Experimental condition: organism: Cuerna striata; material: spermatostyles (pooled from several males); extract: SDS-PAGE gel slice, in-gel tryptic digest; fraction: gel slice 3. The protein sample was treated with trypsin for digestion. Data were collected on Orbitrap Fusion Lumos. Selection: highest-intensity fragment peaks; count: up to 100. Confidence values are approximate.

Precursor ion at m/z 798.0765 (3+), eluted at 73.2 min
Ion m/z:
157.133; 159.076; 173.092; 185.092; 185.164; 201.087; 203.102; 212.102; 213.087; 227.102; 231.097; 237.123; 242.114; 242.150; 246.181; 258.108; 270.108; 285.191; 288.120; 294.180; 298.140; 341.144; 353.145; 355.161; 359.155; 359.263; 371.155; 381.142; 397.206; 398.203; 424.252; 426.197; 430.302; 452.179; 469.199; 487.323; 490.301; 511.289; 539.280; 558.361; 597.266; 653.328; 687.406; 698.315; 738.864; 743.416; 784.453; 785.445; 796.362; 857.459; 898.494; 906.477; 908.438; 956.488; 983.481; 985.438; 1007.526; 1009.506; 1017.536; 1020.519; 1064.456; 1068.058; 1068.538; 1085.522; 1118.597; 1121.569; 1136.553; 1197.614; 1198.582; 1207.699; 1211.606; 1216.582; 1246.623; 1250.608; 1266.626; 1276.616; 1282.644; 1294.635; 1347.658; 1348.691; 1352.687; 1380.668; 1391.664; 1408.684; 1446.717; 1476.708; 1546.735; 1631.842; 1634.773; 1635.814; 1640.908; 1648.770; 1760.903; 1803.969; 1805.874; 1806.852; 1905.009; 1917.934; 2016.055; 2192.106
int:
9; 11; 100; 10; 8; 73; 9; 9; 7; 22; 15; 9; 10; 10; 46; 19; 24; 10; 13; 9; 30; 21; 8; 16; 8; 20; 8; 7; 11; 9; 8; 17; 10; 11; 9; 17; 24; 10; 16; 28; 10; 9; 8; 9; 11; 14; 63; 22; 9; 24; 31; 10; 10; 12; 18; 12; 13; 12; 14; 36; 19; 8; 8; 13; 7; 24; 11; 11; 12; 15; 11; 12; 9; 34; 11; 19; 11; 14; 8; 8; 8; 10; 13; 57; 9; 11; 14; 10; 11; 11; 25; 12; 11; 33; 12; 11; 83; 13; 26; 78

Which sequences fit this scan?
AEGTETYNYRPLVNPEAGALVK (firm, 99%)

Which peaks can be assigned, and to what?
159.076 is internal GT | 173.092 is a2+ | 201.087 is b2+ | 203.102 is internal TE-CO | 212.102 is internal NP | 213.087 is internal TE-H2O | 227.102 is internal PE | 231.097 is internal TE | 242.150 is internal GAL | 246.181 is y2+ | 258.108 is b3+ | 270.108 is internal EGT-H2O | 288.120 is internal EGT | 298.140 is internal PEA | 341.144 is b4-H2O+ | 355.161 is internal PEAG | 359.155 is b4+ | 359.263 is y3+ | 424.252 is internal PLVN | 426.197 is internal PEAGA | 430.302 is y4+ | 487.323 is y5+ | 539.280 is internal PEAGAL | 558.361 is y6+ | 687.406 is y7+ | 738.864 is b13-H2O++ | 784.453 is y8+ | 796.362 is b14-NH3++ | 898.494 is y9+ | 1017.536 is y18++ | 1068.058 is y19++ | 1207.699 is y12+ | 1476.708 is b13-H2O+ | 1640.908 is y15+ | 1803.969 is y16+ | 1905.009 is y17+ | 2016.055 is y18-H2O+ | 2192.106 is y20+

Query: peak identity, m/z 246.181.
mz=246.181; ion=y2+; description=the last 2 residues (VK), charge 1+

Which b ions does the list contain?
b2, b3 and b4.

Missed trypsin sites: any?
No site was missed.